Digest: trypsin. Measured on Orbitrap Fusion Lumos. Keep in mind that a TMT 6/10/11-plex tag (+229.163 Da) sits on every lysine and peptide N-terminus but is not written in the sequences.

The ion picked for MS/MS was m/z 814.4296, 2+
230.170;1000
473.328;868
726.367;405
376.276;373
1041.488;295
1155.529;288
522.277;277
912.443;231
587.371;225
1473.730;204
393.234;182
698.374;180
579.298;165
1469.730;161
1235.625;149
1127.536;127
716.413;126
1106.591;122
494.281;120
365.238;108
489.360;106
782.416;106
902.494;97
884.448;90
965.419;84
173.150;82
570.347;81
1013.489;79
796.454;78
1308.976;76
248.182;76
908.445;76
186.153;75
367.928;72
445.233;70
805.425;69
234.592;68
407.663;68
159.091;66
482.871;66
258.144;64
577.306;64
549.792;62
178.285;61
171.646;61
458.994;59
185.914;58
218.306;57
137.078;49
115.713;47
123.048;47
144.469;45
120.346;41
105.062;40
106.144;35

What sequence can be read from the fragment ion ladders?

From precursor m/z 814.4296 and charge 2+, the neutral mass comes to 1626.845 Da.

The y ladder begins at 19.018 (water plus a proton) and is read from the C-terminus:
y1 376.276: +357.258 = K(+229.16)
y2 473.328: +97.052 = P
y3 587.371: +114.043 = N
y4 716.413: +129.042 = E
y5 902.494: +186.081 = W
y7 1106.591: +204.097 = possibly F + G (order not shown)
y8 1235.625: +129.034 = E
Gap from the last y ion to MH+: 392.23 = Y with the terminal +229.16

b series read N-terminus first; origin at a proton (1.007):
b1 393.234: +392.227 = Y with the terminal +229.16
b2 522.277: +129.043 = E
b3 579.298: +57.021 = G
b4 726.367: +147.069 = F
b5 912.443: +186.076 = W
b6 1041.488: +129.045 = E
b7 1155.529: +114.041 = N
Difference between MH+ less water and the last b ion: 454.31 = possibly K(+229.16) + P (order not shown)

The matched sequence, YEGFWENPK, has a theoretical mass of 1626.845 Da.

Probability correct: 0.99
Peaks accounted for: 230.170 -> intact tag, 473.328 -> y_2, 726.367 -> b_4, 376.276 -> y_1, 1041.488 -> b_6, 1155.529 -> b_7, 522.277 -> b_2, 912.443 -> b_5, 587.371 -> y_3, 393.234 -> b_1, 698.374 -> a_4, 579.298 -> b_3, 1235.625 -> y_8, 1127.536 -> a_7, 716.413 -> y_4, 1106.591 -> y_7, 494.281 -> a_2, 365.238 -> a_1, 902.494 -> y_5, 884.448 -> a_5, 570.347 -> y_3-17, 1013.489 -> a_6, 805.425 -> precursor-18(2+), 159.091 -> imm(W)